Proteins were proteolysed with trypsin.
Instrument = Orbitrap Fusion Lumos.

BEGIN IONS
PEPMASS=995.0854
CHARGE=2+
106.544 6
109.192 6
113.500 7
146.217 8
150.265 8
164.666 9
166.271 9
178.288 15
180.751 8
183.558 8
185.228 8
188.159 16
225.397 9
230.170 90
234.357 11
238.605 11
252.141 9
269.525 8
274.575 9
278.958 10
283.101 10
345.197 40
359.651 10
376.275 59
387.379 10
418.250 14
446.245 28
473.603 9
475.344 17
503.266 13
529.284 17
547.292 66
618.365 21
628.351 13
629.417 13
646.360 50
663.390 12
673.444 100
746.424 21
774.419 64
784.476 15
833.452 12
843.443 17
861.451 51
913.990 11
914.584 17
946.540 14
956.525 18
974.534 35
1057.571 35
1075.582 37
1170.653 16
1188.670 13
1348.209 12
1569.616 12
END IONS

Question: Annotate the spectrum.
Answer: 376.275 y1+ +K(+229.16), 475.344 y2+ +V, 673.444 y4+ +PT, 914.584 y6+ +LQ, 345.197 b1+ +(+229.16)-D, 446.245 b2+ +T, 547.292 b3+ +T, 646.360 b4+ +V, 774.419 b5+ +Q, 861.451 b6+ +S, 974.534 b7+ +L, 1075.582 b8+ +T, 1188.670 b9+ +L, 784.476 y5-NH3+, 529.284 b3-H2O+, 628.351 b4-H2O+, 843.443 b6-H2O+, 956.525 b7-H2O+, 1057.571 b8-H2O+, 1170.653 b9-H2O+, 418.250 a2+, 618.365 a4+, 746.424 a5+, 833.452 a6+, 946.540 a7+, 230.170 cleaved tag

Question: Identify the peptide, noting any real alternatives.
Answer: (+229.16)-DTTVQSLTLQPTVK(+229.16)
Estimated probability: 99%

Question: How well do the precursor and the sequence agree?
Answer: m/z (calc) = 995.0853; error = +0.1 ppm.

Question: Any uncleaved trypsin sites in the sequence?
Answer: No site was missed.